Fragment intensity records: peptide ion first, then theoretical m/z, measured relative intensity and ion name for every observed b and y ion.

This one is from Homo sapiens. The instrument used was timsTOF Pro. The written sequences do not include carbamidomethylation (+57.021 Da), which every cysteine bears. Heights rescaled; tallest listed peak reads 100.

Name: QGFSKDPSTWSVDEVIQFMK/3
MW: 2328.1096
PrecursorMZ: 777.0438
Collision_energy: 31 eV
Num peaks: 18
425.222 53 y3
505.255 59 y8^2
548.283 21 b5
553.280 28 y4
567.764 94 b10^2
611.280 44 b11^2
663.310 31 b6
666.364 50 y5
718.328 94 b13^2
765.433 25 y6
782.849 39 b14^2
832.384 50 b15^2
894.475 39 y7
948.442 13 b9
1009.502 100 y8
1195.603 35 y10
1221.553 41 b11
1666.815 6 y14

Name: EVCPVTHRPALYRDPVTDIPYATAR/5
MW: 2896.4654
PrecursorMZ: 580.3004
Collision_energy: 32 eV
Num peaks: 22
229.118 14 b2
339.682 32 y6^2
347.204 24 y3
396.224 11 y7^2
418.241 62 y4
574.287 11 b10^2
581.304 86 y5
602.322 26 y11^2
678.357 100 y6
686.318 13 b6
712.361 16 b12^2
791.441 5 y7
819.418 8 y14^2
823.377 5 b7
847.925 12 b14^2
875.960 15 y15^2
906.468 13 y8
960.005 10 y17^2
996.510 4 b17^2
1007.516 9 y9
1110.565 7 b19^2
1203.637 9 y11

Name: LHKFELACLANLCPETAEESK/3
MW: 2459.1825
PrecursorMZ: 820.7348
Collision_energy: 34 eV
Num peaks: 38
251.150 52 b2
363.187 39 y3
379.245 27 b3
384.724 5 b6^2
445.709 55 y8^2
492.230 32 y4
500.258 69 b8^2
525.724 33 y9^2
526.314 21 b4
556.800 44 b9^2
563.267 28 y5
582.266 88 y10^2
592.318 53 b10^2
639.288 27 y11^2
649.340 61 b11^2
655.356 6 b5
664.315 31 y6
674.806 52 y12^2
705.882 60 b12^2
731.348 6 y13^2
768.440 41 b6
785.897 50 b13^2
793.357 56 y7
811.363 63 y14^2
839.477 43 b7
890.410 100 y8
898.945 30 b15^2
903.424 7 y16^2
999.508 27 b8
1049.508 33 b18^2
1050.441 50 y9
1112.592 11 b9
1157.546 20 b20^2
1163.525 18 y10
1277.568 27 y11
1348.605 20 y12
1461.689 34 y13
1570.787 6 b13

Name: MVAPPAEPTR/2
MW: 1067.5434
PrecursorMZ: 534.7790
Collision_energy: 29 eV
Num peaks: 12
276.167 33 y2
302.153 27 b3
373.219 27 y3
399.206 20 b4
502.262 14 y4
567.296 68 b6
573.299 69 y5
670.352 100 y6
767.405 30 y7
793.391 37 b8
838.442 80 y8
937.510 36 y9

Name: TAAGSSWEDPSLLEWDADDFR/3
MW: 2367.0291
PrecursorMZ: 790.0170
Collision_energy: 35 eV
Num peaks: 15
322.187 100 y2
437.214 50 y3
462.696 63 y7^2
552.241 48 y4
623.278 60 y5
661.294 27 b7
732.344 60 y12^2
738.305 54 y6
790.337 51 b8
905.364 31 b9
924.385 46 y7
1053.427 34 y8
1089.448 46 b11
1166.511 7 y9
1279.595 18 y10

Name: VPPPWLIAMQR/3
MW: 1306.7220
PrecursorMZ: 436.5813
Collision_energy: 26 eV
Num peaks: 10
434.218 35 y3
505.255 80 y4
507.781 78 y8^2
577.313 100 b5
604.834 67 y10^2
618.339 32 y5
690.397 44 b6
731.423 45 y6
803.481 37 b7
1014.555 39 y8

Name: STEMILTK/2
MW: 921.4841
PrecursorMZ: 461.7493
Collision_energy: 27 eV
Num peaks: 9
248.160 45 y2
318.130 63 b3
361.245 29 y3
449.170 17 b4
474.329 26 y4
562.254 26 b5
605.369 100 y5
734.412 59 y6
835.459 17 y7

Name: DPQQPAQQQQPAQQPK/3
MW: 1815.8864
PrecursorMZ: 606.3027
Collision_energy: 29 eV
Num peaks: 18
244.166 80 y2
334.690 36 y6^2
341.146 26 b3
372.224 44 y3
469.204 51 b4
500.283 29 y4
526.778 44 y9^2
566.257 18 b5
571.320 66 y5
637.294 53 b6
668.373 100 y6
765.353 37 b7
796.431 5 y7
893.411 40 b8
924.490 17 y8
1021.470 53 b9
1052.548 26 y9
1149.528 19 b10

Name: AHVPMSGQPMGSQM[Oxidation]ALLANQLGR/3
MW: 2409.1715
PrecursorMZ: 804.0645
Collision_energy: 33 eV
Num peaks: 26
308.172 60 b3
345.224 30 y3
405.224 47 b4
442.769 40 y8^2
453.219 62 b9^2
473.283 41 y4
536.265 35 b5
587.326 72 y5
623.297 20 b6
654.795 32 b13^2
658.363 47 y6
659.351 32 y12^2
680.318 32 b7
728.312 68 b14^2
763.831 43 b15^2
771.447 57 y7
801.908 57 y15^2
808.377 100 b8
820.373 67 b16^2
876.915 39 b17^2
884.531 27 y8
894.448 31 y17^2
912.434 56 b18^2
955.568 20 y9
969.455 46 b19^2
1052.011 16 y20^2